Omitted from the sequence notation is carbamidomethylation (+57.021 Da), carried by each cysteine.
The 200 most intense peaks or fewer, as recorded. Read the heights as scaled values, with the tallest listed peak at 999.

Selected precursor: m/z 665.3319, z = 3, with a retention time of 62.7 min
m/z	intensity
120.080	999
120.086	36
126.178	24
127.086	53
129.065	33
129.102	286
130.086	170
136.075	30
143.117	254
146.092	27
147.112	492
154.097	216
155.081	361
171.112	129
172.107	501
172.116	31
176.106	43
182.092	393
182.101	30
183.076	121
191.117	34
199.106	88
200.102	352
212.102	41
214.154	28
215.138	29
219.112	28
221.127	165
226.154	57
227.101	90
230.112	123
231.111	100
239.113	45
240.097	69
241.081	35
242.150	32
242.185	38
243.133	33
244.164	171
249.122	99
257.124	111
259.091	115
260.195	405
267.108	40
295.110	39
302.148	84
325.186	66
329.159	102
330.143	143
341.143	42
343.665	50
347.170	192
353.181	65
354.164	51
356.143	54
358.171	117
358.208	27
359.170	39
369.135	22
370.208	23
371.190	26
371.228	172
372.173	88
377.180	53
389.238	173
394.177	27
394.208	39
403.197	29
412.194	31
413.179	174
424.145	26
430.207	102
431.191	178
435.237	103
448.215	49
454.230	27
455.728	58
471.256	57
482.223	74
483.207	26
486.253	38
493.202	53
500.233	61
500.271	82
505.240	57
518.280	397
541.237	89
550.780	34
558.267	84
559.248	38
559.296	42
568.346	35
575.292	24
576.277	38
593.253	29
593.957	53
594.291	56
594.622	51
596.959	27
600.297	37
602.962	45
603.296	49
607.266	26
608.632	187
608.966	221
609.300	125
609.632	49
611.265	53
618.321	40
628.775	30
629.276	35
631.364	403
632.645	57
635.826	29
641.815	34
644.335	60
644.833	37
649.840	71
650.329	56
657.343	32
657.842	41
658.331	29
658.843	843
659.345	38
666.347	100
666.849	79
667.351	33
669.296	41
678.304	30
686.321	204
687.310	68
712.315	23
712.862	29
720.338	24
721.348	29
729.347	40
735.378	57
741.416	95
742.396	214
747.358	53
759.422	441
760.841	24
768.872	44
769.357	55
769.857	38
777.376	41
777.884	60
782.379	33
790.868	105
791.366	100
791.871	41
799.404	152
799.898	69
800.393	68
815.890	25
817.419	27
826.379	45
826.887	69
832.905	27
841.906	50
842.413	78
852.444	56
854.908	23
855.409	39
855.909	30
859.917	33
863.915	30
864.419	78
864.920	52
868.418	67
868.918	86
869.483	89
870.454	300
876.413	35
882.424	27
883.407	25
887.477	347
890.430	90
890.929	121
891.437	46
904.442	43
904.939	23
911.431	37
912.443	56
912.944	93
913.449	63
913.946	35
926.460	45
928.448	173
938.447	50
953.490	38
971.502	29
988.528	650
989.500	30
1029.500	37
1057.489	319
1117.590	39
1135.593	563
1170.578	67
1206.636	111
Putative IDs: {"VAPEEHPTLLTEAPLNPK plus a calcium ion in place of two protons (+37.947 Da), site not determined": "40%"}
Observed mass: 1992.974 Da
Annotated peaks: y1 at 147.112, y2 at 244.164, y3 at 358.208, y5 at 568.346, y8(2+) at 435.237, y15(2+) at 863.915, y15(3+) at 576.277, y16(2+) at 912.443, y16(3+) at 608.632, b2 at 171.112, b12(2+) at 678.304, y1-18 at 129.102, y1-17 at 130.086, y2-18 at 226.154, y8-17 at 852.444, y15-18(2+) at 854.908, y15-17(2+) at 855.409, a2 at 143.117, b2 M+1 at 172.116, y16(3+) M+1 at 608.966, y16(3+) M+2 at 609.300, y16(3+) M+3 at 609.632, y15-17(2+) M+1 at 855.909, y16(2+) M+1 at 912.944, y16(2+) M+2 at 913.449, y16(2+) M+3 at 913.946

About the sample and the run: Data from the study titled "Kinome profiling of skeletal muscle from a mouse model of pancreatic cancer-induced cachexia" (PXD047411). Sample source (organism): Mus musculus. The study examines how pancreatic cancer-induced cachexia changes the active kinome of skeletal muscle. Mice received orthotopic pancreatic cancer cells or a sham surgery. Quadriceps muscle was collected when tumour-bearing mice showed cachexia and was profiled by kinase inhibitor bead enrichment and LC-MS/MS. Sample details: strain: C57BL/6J; material: quadriceps muscle; extract: multiplexed kinase inhibitor bead enrichment. Digested with trypsin. Instrument = Q Exactive HF; fragmentation = HCD.